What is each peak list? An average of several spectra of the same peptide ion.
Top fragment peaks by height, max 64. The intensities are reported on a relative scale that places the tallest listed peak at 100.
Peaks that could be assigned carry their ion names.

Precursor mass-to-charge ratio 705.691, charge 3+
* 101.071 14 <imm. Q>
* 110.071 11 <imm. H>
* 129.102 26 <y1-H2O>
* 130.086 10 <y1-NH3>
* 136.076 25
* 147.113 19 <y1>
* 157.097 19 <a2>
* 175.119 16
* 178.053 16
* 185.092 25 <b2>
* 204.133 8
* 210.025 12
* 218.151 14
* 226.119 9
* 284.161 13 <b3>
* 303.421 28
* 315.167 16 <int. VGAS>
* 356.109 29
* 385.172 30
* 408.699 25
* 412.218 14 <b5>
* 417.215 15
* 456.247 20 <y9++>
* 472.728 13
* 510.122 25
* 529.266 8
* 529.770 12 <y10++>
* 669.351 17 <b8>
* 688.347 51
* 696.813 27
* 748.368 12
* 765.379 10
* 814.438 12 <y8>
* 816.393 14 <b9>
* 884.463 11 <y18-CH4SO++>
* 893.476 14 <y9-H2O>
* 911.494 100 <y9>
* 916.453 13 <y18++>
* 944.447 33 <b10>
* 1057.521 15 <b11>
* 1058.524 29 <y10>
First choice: SPVGASGLM[+15.9949]QIM[+15.9949]PGTATHTVK
Posterior probability: 98%
Mods: oxidation on M9 and oxidation on M12 | Theoretical neutral mass: 2114.0500 Da | Matched intensity: 55% | Bonds covered: 10 of 20 | Organism: Escherichia coli

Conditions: Species: Escherichia coli. Note that fragmentation was by HCD.